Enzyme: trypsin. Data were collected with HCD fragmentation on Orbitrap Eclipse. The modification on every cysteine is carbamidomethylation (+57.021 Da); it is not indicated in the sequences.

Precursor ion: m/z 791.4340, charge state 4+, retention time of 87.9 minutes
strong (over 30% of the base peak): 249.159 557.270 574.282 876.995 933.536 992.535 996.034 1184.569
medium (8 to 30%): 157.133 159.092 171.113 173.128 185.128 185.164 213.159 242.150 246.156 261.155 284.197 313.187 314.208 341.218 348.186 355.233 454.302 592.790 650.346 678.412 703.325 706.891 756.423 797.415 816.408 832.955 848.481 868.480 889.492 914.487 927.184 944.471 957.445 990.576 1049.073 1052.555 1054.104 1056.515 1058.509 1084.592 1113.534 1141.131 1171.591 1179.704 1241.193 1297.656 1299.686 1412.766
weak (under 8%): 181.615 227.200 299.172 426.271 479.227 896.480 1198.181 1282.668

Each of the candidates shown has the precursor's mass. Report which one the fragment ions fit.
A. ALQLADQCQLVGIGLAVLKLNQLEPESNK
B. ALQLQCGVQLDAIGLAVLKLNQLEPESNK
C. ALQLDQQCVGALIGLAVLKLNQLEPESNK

(C)
The counts of b and y ions that match are 21 for A, 20 for B and 26 for C.

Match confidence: very high, 99%
Matched peaks: y2 261.16; y3 348.19; y5 574.28; y6 703.33; y7 816.41; y8 944.47; y9 1058.51; y10 1171.59; y11 1299.69; y11++ 650.35; y12 1412.77; y12++ 706.89; y13++ 756.42; y15++ 848.48; y16++ 877.00; y17++ 933.54; y20++ 1054.10; b2 185.13; b3 313.19; b4 426.27; b7 797.42; b8 957.45; b9 1056.52; b10 1113.53; b11 1184.57; b12 1297.66; y11-NH3 1282.67; y16-NH3++ 868.48; a2 157.13; internal IG 171.11; internal VL-CO 185.16; internal VL 213.16; internal LQ 242.15; internal LIG 284.20; internal VGAL 341.22; internal LQL 355.23